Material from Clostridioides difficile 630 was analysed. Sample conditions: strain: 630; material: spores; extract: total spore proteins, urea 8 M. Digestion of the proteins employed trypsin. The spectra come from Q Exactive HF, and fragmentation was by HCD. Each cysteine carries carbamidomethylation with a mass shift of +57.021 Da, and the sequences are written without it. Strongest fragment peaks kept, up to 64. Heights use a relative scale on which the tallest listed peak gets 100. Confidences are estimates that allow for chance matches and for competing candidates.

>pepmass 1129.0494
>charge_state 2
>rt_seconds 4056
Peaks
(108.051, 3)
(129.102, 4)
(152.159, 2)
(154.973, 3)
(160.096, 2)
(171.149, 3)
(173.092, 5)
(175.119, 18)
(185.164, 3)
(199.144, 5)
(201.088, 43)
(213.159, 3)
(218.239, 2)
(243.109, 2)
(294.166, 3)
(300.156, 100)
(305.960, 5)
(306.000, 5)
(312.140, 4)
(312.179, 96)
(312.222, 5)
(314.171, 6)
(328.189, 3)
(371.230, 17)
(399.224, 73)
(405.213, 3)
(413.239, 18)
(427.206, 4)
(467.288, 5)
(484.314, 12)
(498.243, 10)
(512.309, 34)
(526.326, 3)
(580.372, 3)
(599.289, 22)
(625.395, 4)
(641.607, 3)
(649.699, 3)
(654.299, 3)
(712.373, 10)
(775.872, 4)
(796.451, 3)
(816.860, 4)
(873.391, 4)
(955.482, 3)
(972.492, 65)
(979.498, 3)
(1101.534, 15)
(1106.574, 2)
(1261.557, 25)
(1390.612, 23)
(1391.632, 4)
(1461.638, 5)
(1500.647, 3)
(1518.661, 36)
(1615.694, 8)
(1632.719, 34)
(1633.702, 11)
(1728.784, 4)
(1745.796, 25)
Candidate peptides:
#1 AEVVILNGAECEPYLTADHR (prob. 99%)
Modifications: only the fixed ones
Backbone bonds with an ion: 17 of 19
Organism: Clostridioides difficile
Measured neutral mass: 2256.084 Da
Order not shown by the fragments: A1-E2, P13-Y14
Peaks accounted for: 171.15 (internal-VV-CO), 173.09 (a2), 175.12 (y1), 185.16 (internal-VI-CO), 199.14 (internal-VV), 201.09 (b2), 213.16 (internal-VI), 243.11 (internal-NGA), 294.17 (y2-H2O), 300.16 (b3), 312.18 (y2), 328.19 (internal-EVV), 371.23 (a4), 399.22 (b4), 427.21 (y3), 484.31 (a5), 498.24 (y4), 512.31 (b5), 599.29 (y5), 625.40 (b6), 712.37 (y6), 796.45 (b8), 816.86 (y14++), 972.49 (y8), 1101.53 (y9), 1261.56 (y10), 1390.61 (y11), 1461.64 (y12), 1500.65 (y13-H2O), 1518.66 (y13), 1615.69 (y14-NH3), 1632.72 (y14), 1745.80 (y15)